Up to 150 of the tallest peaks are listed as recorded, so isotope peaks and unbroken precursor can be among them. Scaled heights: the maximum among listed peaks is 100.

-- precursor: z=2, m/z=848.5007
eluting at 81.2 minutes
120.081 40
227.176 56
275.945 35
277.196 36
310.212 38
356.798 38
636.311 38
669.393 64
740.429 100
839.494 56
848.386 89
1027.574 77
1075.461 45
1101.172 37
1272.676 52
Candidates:
- LLTLDLSTVAPSLAGPK: fairly confident
Molecular formula: C77H134N18O24 | Theoretical neutral mass: 1694.9818 Da | Error: +3.0 ppm | Share of listed intensity explained: 49% | Cleavages seen: 5 of 16 | Order not shown by the fragments: T3-L6, S7-T8, P11-K17
Peak assignments: 227.176 = b2; 310.212 = b3-18; 669.393 = y7; 740.429 = y8; 839.494 = y9; 1027.574 = y11

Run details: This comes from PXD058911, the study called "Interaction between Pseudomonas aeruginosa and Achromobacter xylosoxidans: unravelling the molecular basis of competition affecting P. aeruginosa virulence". Species in the dataset: Pseudomonas aeruginosa and Achromobacter xylosoxidans. Protein cleavage by trypsin. The spectra were recorded on Q Exactive HF.